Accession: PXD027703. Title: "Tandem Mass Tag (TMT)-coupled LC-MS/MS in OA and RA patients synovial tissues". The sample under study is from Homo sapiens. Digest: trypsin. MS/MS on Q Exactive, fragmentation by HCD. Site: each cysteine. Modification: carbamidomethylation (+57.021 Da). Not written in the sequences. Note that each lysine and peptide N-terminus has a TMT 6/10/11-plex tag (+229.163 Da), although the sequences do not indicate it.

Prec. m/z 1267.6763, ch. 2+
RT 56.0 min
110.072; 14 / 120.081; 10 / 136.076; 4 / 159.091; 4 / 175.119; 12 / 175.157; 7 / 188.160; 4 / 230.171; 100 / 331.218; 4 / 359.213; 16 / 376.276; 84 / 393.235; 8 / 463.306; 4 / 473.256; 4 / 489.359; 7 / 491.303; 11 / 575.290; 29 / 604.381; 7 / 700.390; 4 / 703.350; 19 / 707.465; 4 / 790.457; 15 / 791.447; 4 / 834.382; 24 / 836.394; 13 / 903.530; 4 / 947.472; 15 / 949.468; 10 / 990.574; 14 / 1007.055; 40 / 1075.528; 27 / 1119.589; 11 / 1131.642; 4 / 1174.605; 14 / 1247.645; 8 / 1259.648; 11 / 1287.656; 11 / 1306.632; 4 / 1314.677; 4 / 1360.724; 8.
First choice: ETDQMLQVLQESLGELDK
Est. probability: 99%
Mods: only the fixed ones
Chemical formula: C103[13C]8H186N24[15N]2O38S
Monoisotopic mass: 2533.3351 Da
Precursor error: +1.2 ppm
Bonds covered: 15 of 17
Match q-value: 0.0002
Observed mass: 2533.338 Da
Identified fragments: 376.276 y(1) | 491.303 y(2) | 604.381 y(3) | 790.457 y(5) | 903.530 y(6) | 990.574 y(7) | 1119.589 y(8) | 1247.645 y(9) | 359.213 b(1) | 575.290 b(3) | 703.350 b(4) | 834.382 b(5) | 947.472 b(6) | 1075.528 b(7) | 1174.605 b(8) | 331.218 a(1) | 230.171 intact tag